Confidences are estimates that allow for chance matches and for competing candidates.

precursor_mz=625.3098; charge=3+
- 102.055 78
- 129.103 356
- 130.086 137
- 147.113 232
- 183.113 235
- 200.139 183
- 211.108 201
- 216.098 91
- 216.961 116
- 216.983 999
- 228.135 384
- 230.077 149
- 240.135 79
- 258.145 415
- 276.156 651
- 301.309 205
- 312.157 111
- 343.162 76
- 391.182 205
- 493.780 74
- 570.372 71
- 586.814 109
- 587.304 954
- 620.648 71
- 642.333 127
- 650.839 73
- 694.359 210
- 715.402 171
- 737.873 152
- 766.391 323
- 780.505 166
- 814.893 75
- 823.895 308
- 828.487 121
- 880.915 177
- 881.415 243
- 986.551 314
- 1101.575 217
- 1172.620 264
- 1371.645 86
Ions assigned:
m/z 147.113: y1
m/z 276.156: y2
m/z 391.182: y3
m/z 587.304: y5
m/z 715.402: y6
m/z 828.487: y7
m/z 986.551: y9
m/z 493.780: y9++
m/z 1101.575: y10
m/z 1172.620: y11
m/z 586.814: y11++
m/z 650.839: y12++
m/z 694.359: y13++
m/z 737.873: y14++
m/z 766.391: y15++
m/z 823.895: y16++
m/z 880.915: y17++
m/z 228.135: b2
m/z 343.162: b3
m/z 129.103: y1-H2O
m/z 130.086: y1-NH3
m/z 258.145: y2-H2O
m/z 642.333: y12-NH3++
m/z 814.893: y16-H2O++
m/z 211.108: b2-NH3
m/z 200.139: a2
m/z 216.098: SQ internal
m/z 230.077: NN(deam) internal
m/z 312.157: PVD internal
m/z 102.055: immonium E
m/z 881.415: y17++ M+1
Matches:
* INN(deam)GSSQADGTLKPVDEK (secure, 99%)
Elemental formula: C77H128N22O32
Precursor error: +0.6 ppm
Share of listed intensity explained: 78%
Protein match: Calcium-activated potassium channel subunit alpha-1 (Kcnma1, Q08460)
Protein positions: 131-148
Measured neutral mass: 1872.908 Da

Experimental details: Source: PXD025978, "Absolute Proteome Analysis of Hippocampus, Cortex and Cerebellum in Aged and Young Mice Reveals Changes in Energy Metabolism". The analysed material came from Mus musculus. Experimental condition: strain: C57BL/10J; extract: SDS lysate, MED FASP LysC and trypsin digest. Enzyme: trypsin. The spectra come from Q Exactive HF, and fragmentation was by HCD.